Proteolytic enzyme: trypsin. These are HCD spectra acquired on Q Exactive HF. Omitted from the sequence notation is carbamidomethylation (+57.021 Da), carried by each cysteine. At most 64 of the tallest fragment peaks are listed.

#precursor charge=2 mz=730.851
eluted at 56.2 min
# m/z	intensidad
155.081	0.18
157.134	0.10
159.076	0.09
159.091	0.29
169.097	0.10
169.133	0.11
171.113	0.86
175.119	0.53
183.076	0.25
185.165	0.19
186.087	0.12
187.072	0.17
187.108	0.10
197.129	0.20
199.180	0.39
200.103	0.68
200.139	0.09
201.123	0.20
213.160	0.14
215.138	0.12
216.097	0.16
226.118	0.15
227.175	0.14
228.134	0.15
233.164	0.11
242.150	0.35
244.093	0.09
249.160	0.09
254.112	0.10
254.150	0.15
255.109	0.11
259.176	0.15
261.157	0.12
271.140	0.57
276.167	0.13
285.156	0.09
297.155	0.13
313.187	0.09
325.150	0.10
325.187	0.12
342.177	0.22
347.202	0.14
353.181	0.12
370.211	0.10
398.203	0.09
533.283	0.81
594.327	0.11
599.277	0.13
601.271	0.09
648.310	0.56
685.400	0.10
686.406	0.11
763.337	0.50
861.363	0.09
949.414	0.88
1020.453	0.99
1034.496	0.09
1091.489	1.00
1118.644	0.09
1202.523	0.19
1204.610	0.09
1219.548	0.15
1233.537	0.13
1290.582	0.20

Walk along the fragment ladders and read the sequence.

With a charge of 2+, the precursor at m/z 730.851 amounts to 1459.687 Da as a neutral molecule.

y ions in order from the C-terminus, measured from water plus a proton (19.018):
y1 175.119: +156.101 = R
y2 276.167: +101.048 = T
y3 347.202: +71.035 = A
y4 533.283: +186.081 = W
y5 648.310: +115.027 = D
y6 763.337: +115.027 = D
y7 949.414: +186.077 = W
y8 1020.453: +71.039 = A
y9 1091.489: +71.036 = A
y10 1219.548: +128.059 = Q
y11 1290.582: +71.034 = A
Interval from the last y ion to the full peptide (MH+): 170.11 = a gap, perhaps A + V, or G + L/I

The b series goes from the N-terminus, and its starting value is a proton (1.007):
b2 171.113: +170.106 = a gap, perhaps A + V, or G + L/I
b3 242.150: +71.037 = A
b4 370.211: +128.061 = Q

The steps fix [170.106 Da]AQAAWDDWATR, where a mass stands for residues that they leave open.

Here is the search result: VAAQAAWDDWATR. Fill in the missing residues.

The gap of 170.106 is VA, calculated 170.106.
Peptide mass: 1459.684 Da (calculated).

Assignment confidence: confident
Assignments:
159.091,W immonium
171.113,b2
175.119,y1
200.103,int(AQ)
242.150,b3
271.140,int(AAQ)
276.167,y2
342.177,int(AAQA)
347.202,y3
353.181,b4-NH3
370.211,b4
533.283,y4
601.271,y10-H2O^2
648.310,y5
763.337,y6
949.414,y7
1020.453,y8
1091.489,y9
1202.523,y10-NH3
1219.548,y10
1290.582,y11